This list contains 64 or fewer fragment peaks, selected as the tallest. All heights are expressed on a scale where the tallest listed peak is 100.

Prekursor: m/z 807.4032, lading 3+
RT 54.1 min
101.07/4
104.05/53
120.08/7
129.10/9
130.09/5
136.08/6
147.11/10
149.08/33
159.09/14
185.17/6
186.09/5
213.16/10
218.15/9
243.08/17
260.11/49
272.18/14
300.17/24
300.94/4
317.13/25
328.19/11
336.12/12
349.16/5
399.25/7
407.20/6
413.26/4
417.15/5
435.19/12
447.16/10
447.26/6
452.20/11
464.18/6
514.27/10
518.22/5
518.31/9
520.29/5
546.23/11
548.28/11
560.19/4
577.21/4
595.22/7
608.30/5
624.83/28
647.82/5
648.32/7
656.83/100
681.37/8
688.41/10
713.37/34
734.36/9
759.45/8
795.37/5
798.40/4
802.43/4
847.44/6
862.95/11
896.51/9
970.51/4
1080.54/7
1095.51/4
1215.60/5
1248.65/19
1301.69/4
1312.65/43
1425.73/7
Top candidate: MQGYDTLWLPGM(ox)DHAGIATQAK
Probability correct: 90%
Molecular formula: C106H162N28O33S2
Theoretical neutral mass: 2419.1301 Da
Precursor mass error: +23.8 ppm
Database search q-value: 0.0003
Observed mass: 2419.188 Da
Fragment assignments: 101.07 = Imm-Q; 104.05 = Imm-M; 129.10 = y_1-H2O+; 130.09 = y_1-NH3+; 136.08 = Imm-Y; 147.11 = y_1+; 159.09 = Imm-W; 186.09 = int. QG; 218.15 = y_2+; 243.08 = b_2-NH3+; 260.11 = b_2+; 272.18 = int. LW-CO; 300.17 = int. LW; 317.13 = b_3+; 336.12 = int. GYD; 349.16 = int. QGY; 417.15 = int. PGM(ox)D; 447.26 = y_4+; 464.18 = int. QGYD; 518.31 = y_5+; 577.21 = b_5-H2O+; 595.22 = b_5+; 608.30 = y_12++; 624.83 = y_13-CH4SO++; 647.82 = y_13-H2O++; 648.32 = y_13-NH3++; 656.83 = y_13++; 681.37 = y_14-CH4SO++; 688.41 = y_7+; 713.37 = y_14++; 759.45 = y_8+; 862.95 = y_16++; 896.51 = y_9+; 1215.60 = y_12+; 1248.65 = y_13-CH4SO+; 1312.65 = y_13+; 1425.73 = y_14+

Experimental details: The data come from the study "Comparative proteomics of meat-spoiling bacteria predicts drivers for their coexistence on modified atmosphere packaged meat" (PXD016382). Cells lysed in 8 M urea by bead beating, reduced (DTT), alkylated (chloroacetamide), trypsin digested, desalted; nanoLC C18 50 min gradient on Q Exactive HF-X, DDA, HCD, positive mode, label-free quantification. The sample: material: bacterial cells; medium: meat simulation medium; time: exponential growth phase. Protease: trypsin. The mass spectrometer used was Q Exactive HF-X, with HCD as the fragmentation method.